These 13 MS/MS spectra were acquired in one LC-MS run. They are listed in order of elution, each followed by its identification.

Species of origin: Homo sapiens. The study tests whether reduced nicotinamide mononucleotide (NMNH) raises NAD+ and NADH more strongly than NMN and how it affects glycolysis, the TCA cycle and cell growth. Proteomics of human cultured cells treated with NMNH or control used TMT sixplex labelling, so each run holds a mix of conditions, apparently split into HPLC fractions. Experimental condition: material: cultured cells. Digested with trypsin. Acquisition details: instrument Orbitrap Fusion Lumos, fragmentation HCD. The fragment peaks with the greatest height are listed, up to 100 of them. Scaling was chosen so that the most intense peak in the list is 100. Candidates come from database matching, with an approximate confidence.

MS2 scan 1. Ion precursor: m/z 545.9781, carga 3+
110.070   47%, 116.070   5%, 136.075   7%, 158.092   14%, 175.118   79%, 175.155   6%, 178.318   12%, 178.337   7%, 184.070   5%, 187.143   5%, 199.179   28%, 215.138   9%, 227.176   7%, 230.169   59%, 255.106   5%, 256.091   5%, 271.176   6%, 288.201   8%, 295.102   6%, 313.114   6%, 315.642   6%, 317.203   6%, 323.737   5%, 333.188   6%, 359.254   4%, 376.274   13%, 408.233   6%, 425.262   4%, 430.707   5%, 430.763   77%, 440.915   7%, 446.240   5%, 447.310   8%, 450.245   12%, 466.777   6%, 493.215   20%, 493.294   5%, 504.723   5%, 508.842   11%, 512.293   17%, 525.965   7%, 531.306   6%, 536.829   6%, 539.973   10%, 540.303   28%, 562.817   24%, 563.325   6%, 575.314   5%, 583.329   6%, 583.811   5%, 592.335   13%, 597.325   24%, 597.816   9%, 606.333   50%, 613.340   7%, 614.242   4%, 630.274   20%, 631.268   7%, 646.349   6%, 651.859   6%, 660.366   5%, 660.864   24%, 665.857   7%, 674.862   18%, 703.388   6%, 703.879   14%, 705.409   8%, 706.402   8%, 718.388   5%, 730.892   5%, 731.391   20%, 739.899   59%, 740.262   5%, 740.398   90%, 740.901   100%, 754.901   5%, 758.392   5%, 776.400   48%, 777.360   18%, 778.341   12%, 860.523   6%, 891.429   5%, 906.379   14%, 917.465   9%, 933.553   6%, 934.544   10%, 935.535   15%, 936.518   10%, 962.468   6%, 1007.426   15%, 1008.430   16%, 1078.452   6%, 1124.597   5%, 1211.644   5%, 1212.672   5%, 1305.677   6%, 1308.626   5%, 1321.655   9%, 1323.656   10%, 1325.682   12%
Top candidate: [+229.1629]-SK[+229.1629]ADYTSHLR
P(correct): 99%
Molecular formula: C66[13C]8H120N18[15N]2O21
Order not shown by the fragments: none
Assigned peaks:
y1: 175.118
b4++: 430.763
tag ion: 230.169
b7++: 606.333
y6: 776.400
immonium H: 110.070
precursor-NH3+++: 540.303
b6++: 562.817
b7-H2O++: 597.325
b8++: 674.862
y4: 512.293
y1-NH3: 158.092
precursor-H2O+++: 539.973
b7-NH3++: 597.816
y2: 288.201
immonium Y: 136.075
b8-H2O++: 665.857
y5: 613.340
y8: 962.468
y2-NH3: 271.176
b4: 860.523
y9-NH3++: 651.859
y3-NH3: 408.233
b1: 317.203
y6-H2O: 758.392
y7: 891.429
b7: 1211.644
y9++: 660.366
y3: 425.262

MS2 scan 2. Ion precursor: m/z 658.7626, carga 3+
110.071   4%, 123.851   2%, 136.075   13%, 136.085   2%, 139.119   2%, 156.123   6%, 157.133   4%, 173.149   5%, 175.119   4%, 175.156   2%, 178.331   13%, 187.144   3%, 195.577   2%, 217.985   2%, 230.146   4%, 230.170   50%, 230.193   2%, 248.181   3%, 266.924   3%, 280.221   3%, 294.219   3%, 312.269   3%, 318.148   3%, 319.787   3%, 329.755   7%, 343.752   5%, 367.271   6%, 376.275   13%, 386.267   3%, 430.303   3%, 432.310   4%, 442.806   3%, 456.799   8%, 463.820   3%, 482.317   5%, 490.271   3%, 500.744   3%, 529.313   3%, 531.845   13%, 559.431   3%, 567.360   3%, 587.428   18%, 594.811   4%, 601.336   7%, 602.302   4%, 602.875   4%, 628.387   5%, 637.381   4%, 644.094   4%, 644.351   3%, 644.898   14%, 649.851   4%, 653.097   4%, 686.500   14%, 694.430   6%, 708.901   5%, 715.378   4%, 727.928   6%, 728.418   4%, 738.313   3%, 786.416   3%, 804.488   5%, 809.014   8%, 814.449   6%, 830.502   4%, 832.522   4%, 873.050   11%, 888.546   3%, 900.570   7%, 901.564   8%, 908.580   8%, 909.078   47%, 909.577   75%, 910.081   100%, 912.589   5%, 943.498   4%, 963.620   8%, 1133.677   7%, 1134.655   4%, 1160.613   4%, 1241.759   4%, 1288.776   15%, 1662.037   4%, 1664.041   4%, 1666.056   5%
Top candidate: [+229.1629]-K[+229.1629]VPEVTEK[+229.1629]K[+229.1629]
P(correct): 99%
Molecular formula: C79[13C]16H164N16[15N]4O23
Order not shown by the fragments: P3-E4, T6-E7
Assigned peaks:
tag ion: 230.170
b1: 587.428
y7: 1288.776
b2: 686.500
y7++: 644.898
y1: 376.275
y5++: 531.845
b4++: 456.799
y4: 963.620
y2++: 367.271
y8++: 694.430
y4++: 482.317
b4: 912.589
b2++: 343.752
precursor-NH3+++: 653.097
b7: 1241.759
b1++: 294.219
a1: 559.431

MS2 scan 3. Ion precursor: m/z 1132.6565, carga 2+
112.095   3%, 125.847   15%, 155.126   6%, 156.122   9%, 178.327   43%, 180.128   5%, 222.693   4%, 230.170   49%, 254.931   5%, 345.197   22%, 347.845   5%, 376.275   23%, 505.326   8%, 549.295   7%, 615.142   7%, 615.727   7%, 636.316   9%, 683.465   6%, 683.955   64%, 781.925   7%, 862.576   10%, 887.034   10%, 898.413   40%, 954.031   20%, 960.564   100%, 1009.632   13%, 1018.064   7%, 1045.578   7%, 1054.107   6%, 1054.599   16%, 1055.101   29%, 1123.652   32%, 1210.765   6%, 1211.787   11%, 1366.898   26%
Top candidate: [+229.1629]-DFGSFDK[+229.1629]FK[+229.1629]EK[+229.1629]
P(correct): 99%
Molecular formula: C95[13C]16H170N18[15N]4O27
Order not shown by the fragments: F5-D6
Assigned peaks:
y10++: 960.564
y5++: 683.955
tag ion: 230.170
b6: 898.413
precursor-H2O++: 1123.652
y5: 1366.898
y1: 376.275
b1: 345.197
y4: 1009.632
y9++: 887.034
y3: 862.576
b4: 636.316
y2: 505.326
b3: 549.295

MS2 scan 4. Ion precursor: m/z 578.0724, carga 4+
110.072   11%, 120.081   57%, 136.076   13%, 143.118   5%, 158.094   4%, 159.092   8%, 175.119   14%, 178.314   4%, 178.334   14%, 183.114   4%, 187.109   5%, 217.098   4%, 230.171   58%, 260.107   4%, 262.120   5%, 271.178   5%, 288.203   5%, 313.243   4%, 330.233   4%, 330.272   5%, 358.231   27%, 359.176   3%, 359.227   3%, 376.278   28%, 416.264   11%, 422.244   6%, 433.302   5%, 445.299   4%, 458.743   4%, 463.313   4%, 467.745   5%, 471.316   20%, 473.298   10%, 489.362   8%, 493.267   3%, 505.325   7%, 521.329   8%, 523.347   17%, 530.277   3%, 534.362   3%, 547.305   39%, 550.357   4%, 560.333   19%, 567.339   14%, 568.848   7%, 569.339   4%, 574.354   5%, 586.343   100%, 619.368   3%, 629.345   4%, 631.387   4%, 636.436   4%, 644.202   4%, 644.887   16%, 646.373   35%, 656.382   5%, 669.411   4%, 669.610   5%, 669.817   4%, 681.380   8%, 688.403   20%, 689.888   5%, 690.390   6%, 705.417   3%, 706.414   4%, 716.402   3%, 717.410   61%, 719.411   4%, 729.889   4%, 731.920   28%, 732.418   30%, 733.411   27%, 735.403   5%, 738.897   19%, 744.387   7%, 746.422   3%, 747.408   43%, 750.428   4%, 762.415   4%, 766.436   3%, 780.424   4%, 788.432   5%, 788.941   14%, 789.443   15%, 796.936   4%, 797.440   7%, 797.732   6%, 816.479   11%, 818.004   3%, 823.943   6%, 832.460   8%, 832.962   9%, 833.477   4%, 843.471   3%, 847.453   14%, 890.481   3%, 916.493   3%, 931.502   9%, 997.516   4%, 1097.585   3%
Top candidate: [+229.1629]-QLDFNSSK[+229.1629]DVAVMQLR
P(correct): 99%
Molecular formula: C95[13C]8H171N25[15N]2O30S
Order not shown by the fragments: none
Assigned peaks:
b3: 586.343
y6: 717.410
tag ion: 230.171
immonium F: 120.081
b9++: 747.408
y4: 547.305
y5: 646.373
y11++ M+1: 732.418
y11++: 731.920
b4: 733.411
b1: 358.231
b2: 471.316
y10++: 688.403
b9-NH3++: 738.897
y9++: 644.887
y12++ M+1: 789.443
y12++: 788.941
y1: 175.119
b5: 847.453
y7: 816.479
y3: 416.264
internal K[+229.1629]D: 473.298
y8: 931.502
b11++ M+1: 832.962
b11++: 832.460
b8-NH3++: 681.380
b8++ M+1: 690.390
b11-NH3++: 823.943
b10-NH3++: 788.432
b8++: 689.888
internal FN: 262.120
y2: 288.203
y2-NH3: 271.178
a1: 330.233
y1-NH3: 158.094
y12-NH3++: 780.424
y5-NH3: 629.345
internal MQ: 260.107
b10++: 796.936
internal SK[+229.1629]: 445.299
a4: 705.417
y4-NH3: 530.277
internal VMQ: 359.176

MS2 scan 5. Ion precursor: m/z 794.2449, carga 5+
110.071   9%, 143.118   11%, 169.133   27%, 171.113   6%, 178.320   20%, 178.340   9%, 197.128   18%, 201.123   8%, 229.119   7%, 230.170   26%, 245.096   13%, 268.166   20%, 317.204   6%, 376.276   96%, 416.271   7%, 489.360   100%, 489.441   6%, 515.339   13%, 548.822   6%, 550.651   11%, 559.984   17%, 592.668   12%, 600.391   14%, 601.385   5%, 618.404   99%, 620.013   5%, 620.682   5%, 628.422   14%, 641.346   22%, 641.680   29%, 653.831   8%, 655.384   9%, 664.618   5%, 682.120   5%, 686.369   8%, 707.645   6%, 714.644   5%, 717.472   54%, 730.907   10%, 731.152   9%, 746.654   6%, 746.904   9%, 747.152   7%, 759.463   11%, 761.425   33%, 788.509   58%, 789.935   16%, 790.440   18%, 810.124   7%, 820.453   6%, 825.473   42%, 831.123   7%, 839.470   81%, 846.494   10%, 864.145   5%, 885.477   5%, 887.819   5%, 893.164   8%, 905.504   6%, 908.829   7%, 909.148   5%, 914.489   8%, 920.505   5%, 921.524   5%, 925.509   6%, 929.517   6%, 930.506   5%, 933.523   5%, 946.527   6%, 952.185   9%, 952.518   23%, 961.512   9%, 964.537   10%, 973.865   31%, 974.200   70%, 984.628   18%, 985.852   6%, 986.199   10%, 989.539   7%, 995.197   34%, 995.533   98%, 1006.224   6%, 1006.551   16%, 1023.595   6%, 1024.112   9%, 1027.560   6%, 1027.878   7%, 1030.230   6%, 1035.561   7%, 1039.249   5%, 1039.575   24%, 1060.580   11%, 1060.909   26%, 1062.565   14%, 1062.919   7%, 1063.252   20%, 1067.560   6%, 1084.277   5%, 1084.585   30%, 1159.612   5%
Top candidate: [+229.1629]-SVVLMSHLGRPDGVPM[+15.9949]PDK[+229.1629]YSLEPVAVELK[+229.1629]
P(correct): 99%
Molecular formula: C170[13C]12H299N40[15N]3O50S2
Order not shown by the fragments: H7-L8, G9-R10, P11-D12, P15-M16, P17-D18
Assigned peaks:
y2: 489.360
y3: 618.404
b23+++ M+1: 995.533
y1: 376.276
b14++: 839.470
y5: 788.509
y4: 717.472
b23+++: 995.197
b12++: 761.425
b16+++ M+1: 641.680
internal VP-CO: 169.133
b25+++ M+1: 1060.909
tag ion: 230.170
b16-H2O++: 952.518
b16+++: 641.346
internal PVA: 268.166
y7: 984.628
internal VP: 197.128
b13++ M+1: 790.440
b14+++: 559.984
b13++: 789.935
b4: 628.422
y3-H2O: 600.391
internal PM[+15.9949]: 245.096
b3: 515.339
b5: 759.463
b25+++: 1060.580
internal LG-CO: 143.118
b6: 846.494
immonium H: 110.071
b16++: 961.512
b10++: 655.384
b22+++: 952.185
b21+++: 914.489
internal SL: 201.123
internal VE: 229.119
b19+++: 831.123
b2: 416.271
y14++: 1023.595
b1: 317.204
b8++: 548.822
internal LG: 171.113
b18++: 1067.560
b24+++: 1027.560
internal PDK[+229.1629]YSL: 933.523
b20+++: 885.477

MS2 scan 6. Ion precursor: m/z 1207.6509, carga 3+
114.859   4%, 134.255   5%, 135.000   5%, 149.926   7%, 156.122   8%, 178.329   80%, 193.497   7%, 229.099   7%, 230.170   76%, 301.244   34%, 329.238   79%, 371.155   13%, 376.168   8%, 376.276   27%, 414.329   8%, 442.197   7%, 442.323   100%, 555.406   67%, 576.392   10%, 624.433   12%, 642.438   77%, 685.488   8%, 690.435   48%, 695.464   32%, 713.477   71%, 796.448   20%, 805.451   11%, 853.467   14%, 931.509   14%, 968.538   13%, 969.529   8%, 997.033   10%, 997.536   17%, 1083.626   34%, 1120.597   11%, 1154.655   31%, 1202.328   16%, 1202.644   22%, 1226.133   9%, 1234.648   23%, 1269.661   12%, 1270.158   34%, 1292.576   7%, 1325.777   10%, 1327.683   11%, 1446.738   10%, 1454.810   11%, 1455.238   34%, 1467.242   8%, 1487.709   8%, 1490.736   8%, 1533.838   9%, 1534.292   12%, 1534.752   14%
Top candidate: [+229.1629]-VIISAPSADAPMFVMGVNHEK[+229.1629]YDNSLK[+229.1629]
P(correct): 99%
Molecular formula: C154[13C]12H265N36[15N]3O46S2
Order not shown by the fragments: P6-D9, P11-V14, G16-V17, H19-E20, K21-D23, S25-L26
Assigned peaks:
b2: 442.323
b1: 329.238
b4: 642.438
tag ion: 230.170
b5: 713.477
b3: 555.406
y4: 690.435
a1: 301.244
y18++ M+1: 1270.158
b9: 1083.626
b5-H2O: 695.464
b10: 1154.655
y1: 376.276
y9++: 796.448
y13++ M+1: 997.536
y10++: 853.467
y12++: 931.509
internal PSAD: 371.155
b4-H2O: 624.433
y18++: 1269.661
y7: 1325.777
y3: 576.392
y13++: 997.033
a2: 414.329
internal PMF: 376.168
internal PSADA: 442.197
internal PM: 229.099

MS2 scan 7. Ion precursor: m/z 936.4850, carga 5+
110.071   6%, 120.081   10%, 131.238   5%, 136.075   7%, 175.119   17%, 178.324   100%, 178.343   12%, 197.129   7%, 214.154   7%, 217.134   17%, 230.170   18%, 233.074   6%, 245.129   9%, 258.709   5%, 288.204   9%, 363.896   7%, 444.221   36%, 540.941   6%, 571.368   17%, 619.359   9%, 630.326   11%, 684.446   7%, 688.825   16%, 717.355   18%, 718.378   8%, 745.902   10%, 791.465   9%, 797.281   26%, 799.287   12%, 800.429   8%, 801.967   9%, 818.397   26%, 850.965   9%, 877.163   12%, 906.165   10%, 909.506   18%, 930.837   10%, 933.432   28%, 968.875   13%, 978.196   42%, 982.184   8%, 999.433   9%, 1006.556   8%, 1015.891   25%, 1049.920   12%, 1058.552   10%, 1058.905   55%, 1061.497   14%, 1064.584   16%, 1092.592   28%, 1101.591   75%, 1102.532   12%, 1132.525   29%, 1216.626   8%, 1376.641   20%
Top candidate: [+229.1629]-ILDILGETC[+57.0215]K[+229.1629]SEPVK[+229.1629]EESSELEQPFAQDTSSVGPDR
P(correct): 90%
Molecular formula: C193[13C]12H332N47[15N]3O71S
Order not shown by the fragments: I1-D3, L5-E12, P13-E17, S19-E20, P24-F25, S31-V32, G33-D35
Assigned peaks:
b23+++: 1101.591
b22+++: 1058.905
b20+++: 978.196
y4: 444.221
y11: 1132.525
y9: 933.432
y8: 818.397
b21+++: 1015.891
y13: 1376.641
tag ion: 230.170
y7: 717.355
b12++: 909.506
y1: 175.119
internal PF-CO: 217.134
b3: 571.368
y13++: 688.825
y10: 1061.497
b17+++: 877.163
y6: 630.326
immonium F: 120.081
b18+++: 906.165
internal PF: 245.129
b4: 684.446
internal PV: 197.129

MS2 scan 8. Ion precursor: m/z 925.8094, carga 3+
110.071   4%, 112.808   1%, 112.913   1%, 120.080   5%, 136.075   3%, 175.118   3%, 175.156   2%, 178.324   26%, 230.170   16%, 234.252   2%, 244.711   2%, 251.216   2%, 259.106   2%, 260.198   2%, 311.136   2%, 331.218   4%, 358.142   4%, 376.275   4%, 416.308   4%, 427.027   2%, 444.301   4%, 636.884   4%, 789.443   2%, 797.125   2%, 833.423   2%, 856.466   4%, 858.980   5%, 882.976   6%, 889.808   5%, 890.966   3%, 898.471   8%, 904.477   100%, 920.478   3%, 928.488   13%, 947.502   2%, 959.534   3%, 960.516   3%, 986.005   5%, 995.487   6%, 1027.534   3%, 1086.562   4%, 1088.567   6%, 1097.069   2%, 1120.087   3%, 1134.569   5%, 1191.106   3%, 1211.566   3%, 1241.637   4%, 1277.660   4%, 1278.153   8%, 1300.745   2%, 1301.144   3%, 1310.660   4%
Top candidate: [+229.1629]-TIM[+15.9949]VDDSK[+229.1629]TVTDMLMTIC[+57.0215]AR
P(correct): 90%
Molecular formula: C110[13C]8H205N27[15N]2O38S4
Order not shown by the fragments: M3-D5, S7-V10, T11-D12, M13-A19
Assigned peaks:
precursor-CH4SO+++: 904.477
tag ion: 230.170
y14++: 928.488
y8: 995.487
y15++: 986.005
b1: 331.218
b2: 444.301
a2: 416.308
b6-CH4SO: 856.466
y1: 175.118
b12++: 890.966
y10: 1211.566
b19++: 1301.144
b16-H2O++: 1120.087
b8-CH4SO: 1300.745
b13-H2O++: 947.502

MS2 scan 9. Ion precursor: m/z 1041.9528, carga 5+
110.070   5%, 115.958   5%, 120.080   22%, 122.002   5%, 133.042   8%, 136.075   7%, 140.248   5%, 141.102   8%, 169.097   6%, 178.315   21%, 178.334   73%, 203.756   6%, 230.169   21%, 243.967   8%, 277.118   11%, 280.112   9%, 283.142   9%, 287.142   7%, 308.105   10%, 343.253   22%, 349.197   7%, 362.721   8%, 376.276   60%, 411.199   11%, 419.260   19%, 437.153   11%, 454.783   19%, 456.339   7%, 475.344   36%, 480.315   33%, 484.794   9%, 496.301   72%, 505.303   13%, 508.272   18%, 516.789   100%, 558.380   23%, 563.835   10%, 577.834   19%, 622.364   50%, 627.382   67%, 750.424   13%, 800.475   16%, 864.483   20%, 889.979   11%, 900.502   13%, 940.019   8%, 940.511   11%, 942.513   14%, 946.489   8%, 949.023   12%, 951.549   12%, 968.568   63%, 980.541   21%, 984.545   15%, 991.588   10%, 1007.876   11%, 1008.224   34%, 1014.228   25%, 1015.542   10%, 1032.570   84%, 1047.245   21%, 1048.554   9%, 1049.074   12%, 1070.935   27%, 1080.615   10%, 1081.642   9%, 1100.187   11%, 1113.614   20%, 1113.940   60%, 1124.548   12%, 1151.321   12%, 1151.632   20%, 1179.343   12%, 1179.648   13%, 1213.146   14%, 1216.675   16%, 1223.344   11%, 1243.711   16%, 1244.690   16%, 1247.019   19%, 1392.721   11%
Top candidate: [+229.1629]-IHFPLATYAPVISAEK[+229.1629]AYHEQLTVAEITNAC[+57.0215]FEPANQM[+15.9949]VK[+229.1629]
P(correct): 90%
Molecular formula: C228[13C]12H373N54[15N]3O67S2
Order not shown by the fragments: Y8-A9, P10-Q21, L22-E26, T28-E33, P34-A35, N36-M38
Assigned peaks:
y7++: 516.789
y7: 1032.570
b7-H2O++: 496.301
b3: 627.382
y7-CH4SO: 968.568
y1: 376.276
b26+++ M+1: 1113.940
b9++: 622.364
y2: 475.344
b2: 480.315
y3-CH4SO: 558.380
immonium F: 120.080
b1: 343.253
tag ion: 230.169
y5: 864.483
b26+++: 1113.614
b6++: 454.783
b5++: 419.260
b8-H2O++: 577.834
y7-NH3++: 508.272
y9-CH4SO: 1244.690
b9: 1243.711
b21+++: 942.513
b7++: 505.303
b27+++: 1151.321
internal PANQ: 411.199
internal FE: 277.118
y7-NH3: 1015.542
internal C[+57.0215]F: 308.105
b7-H2O: 991.588
internal C[+57.0215]F-CO: 280.112
internal PAN: 283.142
immonium C(cam): 133.042
internal AP-CO: 141.102
b4++: 362.721
immonium Y: 136.075
internal AP: 169.097
immonium H: 110.070

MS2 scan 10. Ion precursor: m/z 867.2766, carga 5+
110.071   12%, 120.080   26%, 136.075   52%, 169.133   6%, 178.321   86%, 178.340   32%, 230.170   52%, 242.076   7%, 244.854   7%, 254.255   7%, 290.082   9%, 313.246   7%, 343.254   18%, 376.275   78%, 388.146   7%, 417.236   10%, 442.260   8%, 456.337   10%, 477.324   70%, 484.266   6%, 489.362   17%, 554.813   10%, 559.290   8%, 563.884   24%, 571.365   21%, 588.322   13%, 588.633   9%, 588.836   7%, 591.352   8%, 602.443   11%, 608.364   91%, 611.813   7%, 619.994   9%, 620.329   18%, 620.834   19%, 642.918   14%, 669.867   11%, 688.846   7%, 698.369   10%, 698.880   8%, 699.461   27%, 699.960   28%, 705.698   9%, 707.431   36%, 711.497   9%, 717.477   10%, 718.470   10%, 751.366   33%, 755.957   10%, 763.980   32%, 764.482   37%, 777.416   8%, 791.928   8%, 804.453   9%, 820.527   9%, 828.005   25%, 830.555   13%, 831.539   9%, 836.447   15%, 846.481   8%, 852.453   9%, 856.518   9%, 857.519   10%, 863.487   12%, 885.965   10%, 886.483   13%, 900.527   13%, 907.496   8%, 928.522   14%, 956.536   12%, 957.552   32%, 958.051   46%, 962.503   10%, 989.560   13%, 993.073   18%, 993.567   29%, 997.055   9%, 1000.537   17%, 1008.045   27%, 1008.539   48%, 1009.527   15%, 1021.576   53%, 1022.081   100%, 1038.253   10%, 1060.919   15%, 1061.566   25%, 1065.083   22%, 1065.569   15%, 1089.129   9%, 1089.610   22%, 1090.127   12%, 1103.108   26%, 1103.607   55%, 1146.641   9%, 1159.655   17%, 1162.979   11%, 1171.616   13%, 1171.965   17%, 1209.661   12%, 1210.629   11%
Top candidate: [+229.1629]-IIDVVK[+229.1629]TGIEQGSDAGYLC[+57.0215]ESQK[+229.1629]FGELVMTK[+229.1629]
P(correct): 99%
Molecular formula: C181[13C]16H323N41[15N]4O58S2
Order not shown by the fragments: V4-K6, T7-G8, S13-D14, C19-Q22, K23-E26
Assigned peaks:
b16++ M+1: 1022.081
y3: 608.364
y1: 376.275
y2: 477.324
b17++ M+1: 1103.607
b16++: 1021.576
tag ion: 230.170
immonium Y: 136.075
y13++ M+1: 1008.539
b14++ M+1: 958.051
b10++ M+1: 764.482
y4: 707.431
b14++: 957.552
b10++: 763.980
b15++ M+1: 993.567
b9++ M+1: 699.960
b9++: 699.461
y13++: 1008.045
immonium F: 120.080
b17++: 1103.108
b11++: 828.005
b6++: 563.884
b3: 571.365
b1: 343.254
b15++: 993.073
b18++: 1159.655
b8++: 642.918
y7-NH3: 989.560
b26+++: 1171.616
b2: 456.337
y9++: 755.957
b12++: 856.518
internal QGSD: 388.146

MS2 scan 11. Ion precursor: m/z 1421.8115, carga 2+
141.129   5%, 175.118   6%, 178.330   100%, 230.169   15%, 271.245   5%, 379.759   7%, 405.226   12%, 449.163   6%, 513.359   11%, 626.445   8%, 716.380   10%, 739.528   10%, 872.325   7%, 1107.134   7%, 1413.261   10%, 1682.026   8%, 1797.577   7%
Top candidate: [+229.1629]-ALVILAK[+229.1629]GAEEMETVIPVDVMR
P(correct): 90%
Molecular formula: C121[13C]8H222N28[15N]2O36S2
Order not shown by the fragments: A1-V3, A6-I16, P17-D19, V20-M21
Assigned peaks:
tag ion: 230.169
y3: 405.226
b3: 513.359
b5: 739.528
y6: 716.380
b4: 626.445
y1: 175.118

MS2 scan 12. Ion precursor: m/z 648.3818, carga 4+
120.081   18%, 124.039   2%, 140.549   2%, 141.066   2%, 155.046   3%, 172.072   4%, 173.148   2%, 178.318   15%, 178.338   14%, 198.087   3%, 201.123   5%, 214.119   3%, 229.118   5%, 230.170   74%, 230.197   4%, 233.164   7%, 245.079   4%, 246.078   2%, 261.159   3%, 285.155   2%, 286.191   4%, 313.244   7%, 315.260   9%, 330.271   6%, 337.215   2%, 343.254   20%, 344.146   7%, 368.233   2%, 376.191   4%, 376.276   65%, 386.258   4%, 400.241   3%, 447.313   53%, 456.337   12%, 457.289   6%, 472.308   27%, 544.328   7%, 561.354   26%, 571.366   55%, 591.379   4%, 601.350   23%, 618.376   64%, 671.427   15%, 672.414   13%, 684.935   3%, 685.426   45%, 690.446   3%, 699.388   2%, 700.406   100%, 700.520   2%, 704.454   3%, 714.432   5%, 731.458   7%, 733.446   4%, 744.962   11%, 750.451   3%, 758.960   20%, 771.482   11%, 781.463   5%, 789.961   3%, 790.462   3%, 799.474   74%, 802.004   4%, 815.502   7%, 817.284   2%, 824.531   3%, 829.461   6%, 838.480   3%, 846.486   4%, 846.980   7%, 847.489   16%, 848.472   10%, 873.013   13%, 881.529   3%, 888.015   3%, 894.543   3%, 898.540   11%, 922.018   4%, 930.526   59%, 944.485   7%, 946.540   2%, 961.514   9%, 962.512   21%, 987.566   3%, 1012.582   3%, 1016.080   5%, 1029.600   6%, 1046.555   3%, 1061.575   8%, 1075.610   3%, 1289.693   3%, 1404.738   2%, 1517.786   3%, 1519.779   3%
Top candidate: [+229.1629]-IIDEVVNK[+229.1629]FLDDLGNAK[+229.1629]
P(correct): 99%
Molecular formula: C109[13C]12H199N24[15N]3O34
Order not shown by the fragments: none
Assigned peaks:
b4: 700.406
tag ion: 230.170
b5: 799.474
y1: 376.276
y4: 618.376
b12++: 930.526
b3: 571.366
y2: 447.313
b8++: 685.426
internal NK[+229.1629]: 472.308
y3: 561.354
y4-NH3: 601.350
b9++: 758.960
b1: 343.254
immonium F: 120.081
a4: 672.414
b11++: 873.013
b2: 456.337
b6: 898.540
a5: 771.482
a1: 315.260
y7: 961.514
internal DEV: 344.146
y3-NH3: 544.328
y5: 731.458
y11++: 846.980
b10++: 815.502
y7-NH3: 944.485
internal FL-CO: 233.164
y6-NH3: 829.461
b5-H2O: 781.463
internal ID-CO: 201.123
y5-NH3: 714.432
internal ID: 229.118
b12-NH3++: 922.018
y6: 846.486
internal GN: 172.072
internal K[+229.1629]FLD: 733.446
y11-NH3++: 838.480
b7: 1012.582
y10++ M+1: 790.462
internal FL: 261.159
y12-NH3++: 888.015
b9-NH3++: 750.451
y10++: 789.961
internal VN: 214.119
internal LGN: 285.155

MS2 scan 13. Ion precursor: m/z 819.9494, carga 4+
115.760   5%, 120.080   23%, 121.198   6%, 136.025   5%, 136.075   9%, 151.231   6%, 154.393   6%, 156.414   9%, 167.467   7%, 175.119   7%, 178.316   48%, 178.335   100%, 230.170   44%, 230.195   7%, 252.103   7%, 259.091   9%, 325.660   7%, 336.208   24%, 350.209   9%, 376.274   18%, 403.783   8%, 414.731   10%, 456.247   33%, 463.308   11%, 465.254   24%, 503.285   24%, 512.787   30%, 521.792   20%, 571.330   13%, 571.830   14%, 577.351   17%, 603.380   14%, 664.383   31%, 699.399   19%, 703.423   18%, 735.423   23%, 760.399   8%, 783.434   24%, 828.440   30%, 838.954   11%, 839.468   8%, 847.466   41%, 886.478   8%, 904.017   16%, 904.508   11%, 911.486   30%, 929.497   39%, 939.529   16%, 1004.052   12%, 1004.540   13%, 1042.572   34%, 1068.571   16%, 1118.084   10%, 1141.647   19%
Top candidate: [+229.1629]-IC[+57.0215]PVETLVEEAIQC[+57.0215]AEK[+229.1629]IASNSK[+229.1629]
P(correct): 99%
Molecular formula: C133[13C]12H245N32[15N]3O45S2
Order not shown by the fragments: I1-C2, P3-V4, A15-E16, K17-I18
Assigned peaks:
tag ion: 230.170
y11++: 847.466
b6: 929.497
b7: 1042.572
y4: 664.383
b6-H2O: 911.486
b5: 828.440
y10++: 783.434
b2: 503.285
y5: 735.423
b8: 1141.647
b4: 699.399
y9++: 703.423
y1: 376.274
y3: 577.351
y13++: 939.529
y15++: 1068.571
y12++: 904.017
y7++: 603.380
y14++: 1004.052
y2: 463.308
y11-NH3++: 838.954
internal EE: 259.091